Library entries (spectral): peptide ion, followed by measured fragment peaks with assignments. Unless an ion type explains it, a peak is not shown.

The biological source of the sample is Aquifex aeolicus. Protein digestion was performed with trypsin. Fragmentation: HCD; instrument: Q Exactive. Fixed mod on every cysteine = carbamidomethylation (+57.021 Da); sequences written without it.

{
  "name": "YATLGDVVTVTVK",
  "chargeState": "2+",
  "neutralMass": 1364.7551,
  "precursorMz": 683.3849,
  "mz": [187.144,201.123,207.113,215.139,235.107,318.145,336.155,347.228,547.345,646.413,745.483,860.515,917.528,1030.615,1131.661,1202.690],
  "i": [37.09,15.11,43.41,17.67,50.17,26.82,35.41,17.22,18.76,20.09,16.56,15.88,100.00,31.34,28.29,9.58],
  "assignment": ["int(TL-28)","int(VT)","a2","int(TL)","b2","b3-18","b3","y3","y5","y6","y7","y8","y9","y10","y11","y12"]
}
Confidence in the match: near certain

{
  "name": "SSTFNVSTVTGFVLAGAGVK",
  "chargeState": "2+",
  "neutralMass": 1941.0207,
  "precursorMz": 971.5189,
  "mz": [186.124,214.118,258.108,262.118,276.118,303.201,363.165,374.240,405.175,431.262,502.298,519.222,520.206,537.232,615.382,618.286,619.272,636.299,714.455,861.520,918.538,1019.588,1118.656,1219.704,1288.715,1306.736,1405.813,1519.851],
  "i": [5.04,6.03,17.26,10.09,7.81,6.04,7.46,5.12,7.62,20.08,18.91,5.05,9.58,8.97,14.90,7.17,10.38,23.72,7.53,6.27,29.49,59.28,26.86,29.57,5.97,100.00,19.01,16.69],
  "assignment": ["int(NV-28)","int(NV)","b3-18","int(FN)","b3","y3","int(TFN)","y4","b4-18","y5","y6","b5-18","b5-17","b5","y7","b6-18","b6-17","b6","y8","y9","y10","y11","y12","y13","y14-18","y14","y15","y16"]
}
Confidence in the match: near certain

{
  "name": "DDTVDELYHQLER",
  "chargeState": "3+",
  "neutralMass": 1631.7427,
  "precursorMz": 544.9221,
  "mz": [173.128,175.119,201.123,203.066,215.103,217.082,231.061,245.077,304.162,314.098,332.108,341.684,344.144,358.161,417.246,423.216,479.759,535.275,601.793,651.327,682.363,701.851,845.425,958.512,1087.556,1202.576],
  "i": [46.56,25.00,12.61,44.21,9.58,11.11,50.29,36.67,9.82,28.66,22.05,27.88,14.04,20.76,15.11,23.14,22.08,19.25,100.00,44.12,79.98,23.83,69.09,22.35,10.25,27.49],
  "assignment": ["int(TV-28)","y1","int(TV)","a2","int(VD)","int(DT)","b2","int(DE)","y2","b3-18","b3","y5^2+","int(VDE)","int(DEL)","y3","y6^2+","y7^2+","y8-18^2+","y9^2+","y10^2+","y5","y11^2+","y6","y7","y8","y9"]
}
Confidence in the match: near certain

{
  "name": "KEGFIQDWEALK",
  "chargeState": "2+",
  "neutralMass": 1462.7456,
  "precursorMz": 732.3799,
  "mz": [159.091,240.134,258.144,260.197,331.234,575.315,646.360,723.866,724.365,761.382,818.399,872.424,889.442,1002.526,1004.484,1133.516,1204.568,1206.614,1317.649,1335.652],
  "i": [12.36,34.06,21.65,30.09,35.52,13.10,40.49,29.02,31.00,27.49,44.84,13.91,34.56,41.18,22.68,27.75,51.86,100.00,33.44,65.63],
  "assignment": ["imm W","b2-18","b2","y2","y3","b5","y5","prec-17^2+","prec-17^2+ 13C","y6","b7","y7-17","y7","y8","b8","b9","b10","y10","b11","y11"]
}
Confidence in the match: near certain